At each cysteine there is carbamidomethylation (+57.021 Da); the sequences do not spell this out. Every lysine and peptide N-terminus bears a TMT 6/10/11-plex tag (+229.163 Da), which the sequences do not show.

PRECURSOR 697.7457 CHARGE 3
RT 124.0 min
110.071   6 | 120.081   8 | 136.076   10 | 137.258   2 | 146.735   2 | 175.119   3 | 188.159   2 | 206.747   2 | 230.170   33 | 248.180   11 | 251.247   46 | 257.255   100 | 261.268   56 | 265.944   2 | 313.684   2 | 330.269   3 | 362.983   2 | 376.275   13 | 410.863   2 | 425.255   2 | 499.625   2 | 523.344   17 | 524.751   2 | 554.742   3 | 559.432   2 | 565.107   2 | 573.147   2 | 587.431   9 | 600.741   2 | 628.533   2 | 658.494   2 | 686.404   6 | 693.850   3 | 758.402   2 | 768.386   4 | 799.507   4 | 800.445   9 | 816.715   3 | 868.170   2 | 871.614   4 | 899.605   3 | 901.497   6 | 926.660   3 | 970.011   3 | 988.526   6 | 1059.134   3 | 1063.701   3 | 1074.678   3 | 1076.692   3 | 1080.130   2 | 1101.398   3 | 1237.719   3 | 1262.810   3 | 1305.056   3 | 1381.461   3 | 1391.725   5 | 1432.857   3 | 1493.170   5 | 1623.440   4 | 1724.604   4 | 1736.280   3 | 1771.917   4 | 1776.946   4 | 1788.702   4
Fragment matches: 376.275: y1, 523.344: y2, 686.404: y3, 800.445: y4, 901.497: y5, 988.526: y6, 1391.725: y10, 587.431: b1, 899.605: b4, 559.432: a1, 871.614: a4, 120.081: F immonium, 136.076: Y immonium, 230.170: cleaved tag
First choice: KIAQGFSTNYFK
Match probability: 0.99
Other contenders: none
Modified residues: only the fixed ones | Theoretical neutral mass: 2090.2133 Da | Share of listed intensity explained: 27% | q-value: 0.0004

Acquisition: Origin (species): Mytilus galloprovincialis. Proteolytic enzyme: trypsin. Note that the instrument was LTQ Orbitrap Elite.